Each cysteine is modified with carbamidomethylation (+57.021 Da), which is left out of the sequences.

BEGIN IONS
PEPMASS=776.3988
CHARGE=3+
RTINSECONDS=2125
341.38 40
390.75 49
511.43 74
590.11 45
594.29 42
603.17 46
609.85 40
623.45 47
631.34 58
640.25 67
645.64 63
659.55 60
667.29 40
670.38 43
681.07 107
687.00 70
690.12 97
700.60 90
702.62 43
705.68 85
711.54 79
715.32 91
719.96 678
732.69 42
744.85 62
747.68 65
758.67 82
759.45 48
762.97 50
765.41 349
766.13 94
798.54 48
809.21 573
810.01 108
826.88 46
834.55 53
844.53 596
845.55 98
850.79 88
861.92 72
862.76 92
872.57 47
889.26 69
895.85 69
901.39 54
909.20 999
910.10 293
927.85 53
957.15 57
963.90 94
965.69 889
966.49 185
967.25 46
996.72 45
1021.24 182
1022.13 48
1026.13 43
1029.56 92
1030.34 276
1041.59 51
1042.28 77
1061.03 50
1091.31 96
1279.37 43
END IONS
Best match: VAVQLEASPDFLAAPEEKEQR
Estimated probability: 0.90
Molecular formula: C102H163N27O35
Error: -2.5 ppm
Intensity explained: 53%
Bonds covered: 8 of 20
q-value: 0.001
Precursor neutral mass: 2326.175 Da
Order not shown by the fragments: V1-A2, P9-D10, F11-R21
Matched peaks: {"511.43": "b5", "640.25": "b6", "659.55": "y11 2+", "711.54": "b7", "719.96": "y19 3+", "765.41": "y13 2+", "798.54": "b8", "809.21": "y14 2+", "844.53": "y15 2+", "909.20": "y16 2+", "965.69": "y17 2+", "1029.56": "y18 2+"}

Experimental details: Source species: Rattus norvegicus. Sample details: strain: Brown Norway; material: retina; health: ocular hypertension; treatment: hypertonic saline episcleral vein injection; time: 3 weeks after ocular hypertension. Cleaved with trypsin. The mass spectrometer used for acquisition was LTQ Orbitrap Velos. Expect fragment mass errors of up to 0.5 m/z.